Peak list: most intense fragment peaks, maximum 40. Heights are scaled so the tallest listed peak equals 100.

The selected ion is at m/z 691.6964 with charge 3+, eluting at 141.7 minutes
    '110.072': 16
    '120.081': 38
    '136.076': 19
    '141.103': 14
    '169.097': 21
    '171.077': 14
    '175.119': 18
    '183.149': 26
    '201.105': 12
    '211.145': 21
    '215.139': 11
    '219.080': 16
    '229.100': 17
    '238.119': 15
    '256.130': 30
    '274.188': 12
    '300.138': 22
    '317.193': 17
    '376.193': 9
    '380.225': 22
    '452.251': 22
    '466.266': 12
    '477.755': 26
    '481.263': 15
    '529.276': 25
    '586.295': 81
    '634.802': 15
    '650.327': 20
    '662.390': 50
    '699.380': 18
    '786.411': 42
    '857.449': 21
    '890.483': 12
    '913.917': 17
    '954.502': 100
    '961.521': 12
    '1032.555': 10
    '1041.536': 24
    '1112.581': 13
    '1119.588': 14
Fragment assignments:
175.12,y1
317.19,y3
529.28,y5
586.30,y6
699.38,y7
786.41,y8
857.45,y9
954.50,y10
477.76,y10(2+)
1041.54,y11
1112.58,y12
211.15,b2
466.27,b5
662.39,b7
890.48,b9
961.52,b10
1032.56,b11
1119.59,b12
183.15,a2
141.10,int PA-CO
169.10,int PA
201.11,int PM-CO
229.10,int PM
238.12,int PAS-H2O
256.13,int PAS
300.14,int PMA
452.25,int PASPV
Interpretation: PLPASPVPMAASPASLGPDAAR (confidence 99%)
Modifications: none | Molecular formula: C91H149N25O28S | Calculated mass: 2072.0725 Da | Explained intensity: 76% | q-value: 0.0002 | Organism: Gallus gallus | Precursor neutral mass: 2072.067 Da

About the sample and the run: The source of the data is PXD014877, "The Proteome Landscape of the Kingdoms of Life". Recorded for this sample: organism: Gallus gallus; fraction: high-pH fraction 7. The protease used was trypsin. Fragmentation was carried out by HCD, with Q Exactive as the instrument.